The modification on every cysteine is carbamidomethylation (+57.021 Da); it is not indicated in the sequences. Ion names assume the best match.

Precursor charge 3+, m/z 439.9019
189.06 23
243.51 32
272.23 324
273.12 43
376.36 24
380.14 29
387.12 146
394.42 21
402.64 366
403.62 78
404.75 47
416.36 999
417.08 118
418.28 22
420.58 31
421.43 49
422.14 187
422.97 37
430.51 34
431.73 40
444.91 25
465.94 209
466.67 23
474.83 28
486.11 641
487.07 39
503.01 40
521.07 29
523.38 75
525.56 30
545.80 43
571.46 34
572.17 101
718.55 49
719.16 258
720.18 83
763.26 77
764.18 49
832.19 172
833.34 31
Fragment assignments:
ion	m/z
y2	272.23
y3	387.12
y4	486.11
b6	719.16
b7	832.19
b7^2+	416.36
b8^2+	465.94
b5 or b10^2+	572.17
y4 iso1	487.07
b6 iso1	720.18
b7 iso1	833.34
Matches: {"IPDVM[+15.9949]FIVDPR": "99%"}
Molecular formula: C60H96N14O17S | Calculated monoisotopic mass: 1316.6799 Da | Precursor error: +3.0 ppm | Bonds covered: 4 of 10 | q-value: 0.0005 | From protein: Small ribosomal subunit protein uS2 (rpsB, A0A2T5IKB4) | Order not fixed by the main ion series: I1-F6, P10-R11

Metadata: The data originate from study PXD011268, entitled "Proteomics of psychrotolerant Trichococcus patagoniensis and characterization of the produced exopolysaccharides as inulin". The biological source of the sample is Trichococcus patagoniensis. The sample: strain: DSM 18806T; material: cells; treatment: growth at 30 °C; extract: French press lysate, in-gel tryptic digest; fraction: gel slice c. Protease used: trypsin. Instrument = LTQ Orbitrap; fragmentation = CID. Fragment tolerance: 0.5 m/z.